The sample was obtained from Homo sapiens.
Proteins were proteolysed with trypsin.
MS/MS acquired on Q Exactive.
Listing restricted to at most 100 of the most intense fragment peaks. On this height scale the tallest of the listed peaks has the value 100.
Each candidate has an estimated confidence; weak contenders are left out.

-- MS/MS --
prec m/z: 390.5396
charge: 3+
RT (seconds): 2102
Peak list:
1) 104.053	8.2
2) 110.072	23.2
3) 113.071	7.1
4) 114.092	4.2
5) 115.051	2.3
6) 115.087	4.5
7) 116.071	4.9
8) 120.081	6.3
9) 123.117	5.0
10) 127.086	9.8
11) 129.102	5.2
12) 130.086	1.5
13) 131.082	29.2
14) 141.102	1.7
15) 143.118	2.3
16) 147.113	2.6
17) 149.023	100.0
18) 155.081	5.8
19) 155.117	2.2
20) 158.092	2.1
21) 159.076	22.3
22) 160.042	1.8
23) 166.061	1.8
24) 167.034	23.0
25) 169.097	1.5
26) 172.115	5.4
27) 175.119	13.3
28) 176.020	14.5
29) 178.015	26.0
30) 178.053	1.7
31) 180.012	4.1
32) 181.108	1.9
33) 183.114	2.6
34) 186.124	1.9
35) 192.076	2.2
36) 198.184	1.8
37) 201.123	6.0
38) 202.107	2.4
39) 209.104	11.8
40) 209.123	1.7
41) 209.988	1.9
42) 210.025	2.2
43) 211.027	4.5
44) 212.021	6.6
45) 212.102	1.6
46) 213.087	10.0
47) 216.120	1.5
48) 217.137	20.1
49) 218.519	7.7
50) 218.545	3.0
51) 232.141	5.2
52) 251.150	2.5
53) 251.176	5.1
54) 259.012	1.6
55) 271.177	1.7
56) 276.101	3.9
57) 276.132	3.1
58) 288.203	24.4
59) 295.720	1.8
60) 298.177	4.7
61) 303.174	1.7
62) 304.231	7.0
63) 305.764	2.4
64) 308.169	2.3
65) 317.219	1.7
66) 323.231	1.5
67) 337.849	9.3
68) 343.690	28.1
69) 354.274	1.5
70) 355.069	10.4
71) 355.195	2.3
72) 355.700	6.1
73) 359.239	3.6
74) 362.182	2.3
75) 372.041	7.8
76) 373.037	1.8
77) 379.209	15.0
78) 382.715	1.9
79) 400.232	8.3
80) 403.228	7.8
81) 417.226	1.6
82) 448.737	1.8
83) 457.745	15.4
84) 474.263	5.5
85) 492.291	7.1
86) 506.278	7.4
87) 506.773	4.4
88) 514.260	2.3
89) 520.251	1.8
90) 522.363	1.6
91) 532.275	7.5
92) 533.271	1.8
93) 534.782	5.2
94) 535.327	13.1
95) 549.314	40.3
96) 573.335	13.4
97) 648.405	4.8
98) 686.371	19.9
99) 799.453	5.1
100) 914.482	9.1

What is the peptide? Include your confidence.
TGPN[Deamidated]LHGLFGR (99%)

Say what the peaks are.
549.314 y5; 131.082 a2; 343.690 y6^2; 110.072 imm. H; 159.076 b2; 686.371 y6; 457.745 y8^2; 379.209 y3; 175.119 y1; 337.849 y9^3; 914.482 y8; 400.232 y7^2; 506.278 y9^2; 492.291 y4; 120.081 imm. F; 232.141 y2; 534.782 y10^2; 799.453 y7; 308.169 internal LHG; 362.182 y3-17; 158.092 y1-17; 520.251 internal PN[Deamidated]LHG